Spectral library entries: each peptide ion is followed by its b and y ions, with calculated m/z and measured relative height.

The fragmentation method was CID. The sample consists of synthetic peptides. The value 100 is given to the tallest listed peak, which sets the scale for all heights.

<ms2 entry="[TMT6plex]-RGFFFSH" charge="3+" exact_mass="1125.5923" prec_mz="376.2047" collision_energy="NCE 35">
<mass_to_charge>486.27 156.08 442.75 443.29 369.22 243.11 390.18 537.25 193.64 269.13 222.15 295.68 737.43</mass_to_charge>
<rel>100 28 19 13 5 3 3 3 2 2 1 1 1</rel>
<ann>"b6++" "y1" "b5++" "b2" "b4++" "y2" "y3" "y4" "b1++" "y4++" "b2++" "b3++" "b4"</ann>
</ms2>

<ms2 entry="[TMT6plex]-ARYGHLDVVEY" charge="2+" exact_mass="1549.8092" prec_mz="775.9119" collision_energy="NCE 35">
<mass_to_charge>521.79 685.37 620.37 571.32 464.27 677.39 1042.56 407.73 814.45 1141.63 927.54 1240.70 457.31 1250.62</mass_to_charge>
<rel>100 71 32 29 5 5 5 3 3 3 2 2 1 1</rel>
<ann>"b7++" "b10++" "b3" "b8++" "b6++" "b4" "b7" "b5++" "b5" "b8" "b6" "b9" "b2" "y10"</ann>
</ms2>

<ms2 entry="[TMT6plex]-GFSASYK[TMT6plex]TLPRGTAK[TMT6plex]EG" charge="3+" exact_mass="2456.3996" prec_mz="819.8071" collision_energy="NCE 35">
<mass_to_charge>707.41 755.94 791.45 1012.58 650.87 734.42 890.03 933.55 600.34 808.50 969.06 579.35 633.38 1044.60 522.80 629.87 679.36 833.99 434.26 521.29 1157.68 842.42 948.54 1086.11 1199.68 1258.73 287.19 562.34 592.33 1300.73 1413.81 474.28 913.02</mass_to_charge>
<rel>100 70 70 70 65 60 50 40 35 35 35 30 30 30 25 25 25 25 20 20 20 15 15 15 15 15 10 10 10 10 10 5 5</rel>
<ann>"b9++" "b10++" "y6" "y15++" "b8++" "y5" "y12++" "y13++" "b7++" "y11++" "y14++" "y9++" "y4" "y8" "y8++" "y10++" "b5" "b11++" "b2" "b3" "y9" "b6" "b14++" "y16++" "b7" "y10" "b1" "y3" "b4" "b8" "b9" "y7++" "b13++"</ann>
</ms2>

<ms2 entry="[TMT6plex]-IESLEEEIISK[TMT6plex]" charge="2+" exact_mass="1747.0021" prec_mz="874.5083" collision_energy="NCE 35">
<mass_to_charge>463.31 1059.54 1172.62 576.39 801.46 1285.71 1276.72 689.48 947.56 930.50 472.30 818.52 1405.76 1076.60 672.41 559.33 376.28 343.25 1189.69 1372.74</mass_to_charge>
<rel>100 100 89 81 75 71 69 66 63 62 60 56 54 51 44 40 39 28 25 20</rel>
<ann>"y2" "b7" "b8" "y3" "b5" "b9" "y9" "y4" "y6" "b6" "b2" "y5" "y10" "y7" "b4" "b3" "y1" "b1" "y8" "b10"</ann>
</ms2>

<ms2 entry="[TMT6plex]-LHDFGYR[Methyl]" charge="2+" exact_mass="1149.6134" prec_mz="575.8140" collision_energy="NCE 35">
<mass_to_charge>556.29 595.34 808.37 962.49 189.13 343.25 400.22 480.31 671.31 481.75 799.43 404.69 742.41 371.71 409.22 336.16</mass_to_charge>
<rel>100 91 21 19 14 14 10 8 7 6 6 4 4 3 2 1</rel>
<ann>"y4" "b3" "y6" "b6" "y1" "b1" "b5++" "b2" "y5" "b6++" "b5" "y6++" "b4" "b4++" "y3" "y5++"</ann>
</ms2>

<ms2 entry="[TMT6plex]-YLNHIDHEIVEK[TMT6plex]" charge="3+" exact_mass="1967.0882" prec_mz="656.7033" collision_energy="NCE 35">
<mass_to_charge>626.32 604.39 682.86 717.47 561.80 505.32 985.53 732.40 492.29 846.51 376.28 493.27 870.50 757.42 620.36 796.92 606.35 506.32 549.80 674.87 983.57 379.21 1098.60 253.16 393.23 435.76 788.44 302.70 359.24</mass_to_charge>
<rel>100 77 60 54 37 34 28 24 23 23 21 20 20 15 14 14 13 12 10 9 8 7 6 4 3 3 2 1 1</rel>
<ann>"b8++" "y3" "b9++" "y4" "b7++" "y2" "b6" "b10++" "y6++" "y5" "y1" "b6++" "b5" "b4" "b3" "b11++" "y8++" "b2" "y7++" "y9++" "y6" "b4++" "y7" "y2++" "b1" "b5++" "y11++" "y3++" "y4++"</ann>
</ms2>

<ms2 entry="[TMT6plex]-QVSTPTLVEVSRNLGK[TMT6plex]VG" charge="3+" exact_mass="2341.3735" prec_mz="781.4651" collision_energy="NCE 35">
<mass_to_charge>993.08 943.55 750.46 849.51 763.94 1084.64 645.38 579.86 589.39 693.92 358.23 1055.63 816.51 702.47 956.56 457.30 900.03 742.43 843.48 544.33 1184.67 644.38 906.01 820.96 532.37 1059.65 530.33 800.98 877.50 1386.83 1158.72 972.62 1287.76 1283.74 1370.77 1698.01 1499.91</mass_to_charge>
<rel>100 84 66 59 55 41 34 33 32 32 30 30 26 25 25 23 22 21 19 16 16 14 14 11 10 10 8 8 8 8 7 5 5 4 4 4 1</rel>
<ann>"y17++" "y16++" "y12++" "y14++" "b12++" "b16++" "b4" "y9++" "y4" "y11++" "b1" "b8" "y6" "y5" "b7" "b2" "y15++" "b5" "b6" "b3" "b9" "y10++" "b15++" "b13++" "y3" "y8" "y8++" "y13++" "b14++" "y11" "y9" "y7" "y10" "b10" "b11" "y14" "y12"</ann>
</ms2>

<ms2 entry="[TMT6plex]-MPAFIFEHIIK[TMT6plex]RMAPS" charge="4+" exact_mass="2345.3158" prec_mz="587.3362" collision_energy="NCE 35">
<mass_to_charge>779.44 641.39 572.86 705.91 676.37 789.45 516.32 427.93 529.30 519.96 557.66 715.41 835.98 561.28 601.82 662.71 1065.56 648.05 658.36 203.10 361.21 459.77 470.94 596.02 691.74 936.52 458.26 606.68 909.52</mass_to_charge>
<rel>100 86 55 55 51 36 35 24 22 21 20 18 18 13 8 8 8 7 5 4 4 4 4 4 4 4 2 2 2</rel>
<ann>"y11++" "y9++" "y8++" "y10++" "b4" "b5" "y7++" "y9+++" "b3" "y11+++" "y12+++" "b14+++" "y12++" "y5" "b8++" "y15+++" "b7" "b12+++" "b9++" "y2" "b1" "y6++" "y10+++" "b11+++" "b13+++" "b6" "b2" "y13+++" "y13++"</ann>
</ms2>

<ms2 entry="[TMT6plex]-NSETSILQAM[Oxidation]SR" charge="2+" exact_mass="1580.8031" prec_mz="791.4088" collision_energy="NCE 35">
<mass_to_charge>560.29 748.37 861.45 974.54 721.37 1022.53 661.34 1102.59 344.21 431.25 921.48 1173.63 1238.60 461.24 608.28 834.45 1151.57 1407.70</mass_to_charge>
<rel>100 100 83 83 67 67 50 50 33 33 33 33 33 17 17 17 17 17</rel>
<ann>"b3" "b5" "b6" "b7" "y6" "y9" "b4" "b8" "b1" "b2" "y8" "b9" "y11" "y8++" "y5" "y7" "y10" "b11"</ann>
</ms2>

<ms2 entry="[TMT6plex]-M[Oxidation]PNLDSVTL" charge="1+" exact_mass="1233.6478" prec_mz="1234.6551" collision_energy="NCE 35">
<mass_to_charge>1002.51 816.41 858.46 1103.56 903.44 377.21 701.39 588.30</mass_to_charge>
<rel>100 77 50 47 27 10 10 3</rel>
<ann>"b7" "b5" "y8" "b8" "b6" "b1" "b4" "b3"</ann>
</ms2>

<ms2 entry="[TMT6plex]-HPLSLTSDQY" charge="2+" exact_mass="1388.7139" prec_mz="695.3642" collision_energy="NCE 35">
<mass_to_charge>604.83 613.25 540.80 664.40 777.48 1080.59 577.37 878.53 367.23 1023.50 813.36 965.56 310.14 439.77 483.28 726.33 425.17 512.20</mass_to_charge>
<rel>100 33 29 23 16 16 13 13 11 10 6 6 3 3 3 3 2 2</rel>
<ann>"b9++" "y5" "b8++" "b4" "b5" "b8" "b3" "b6" "b1" "y9" "y7" "b7" "y2" "b6++" "b7++" "y6" "y3" "y4"</ann>
</ms2>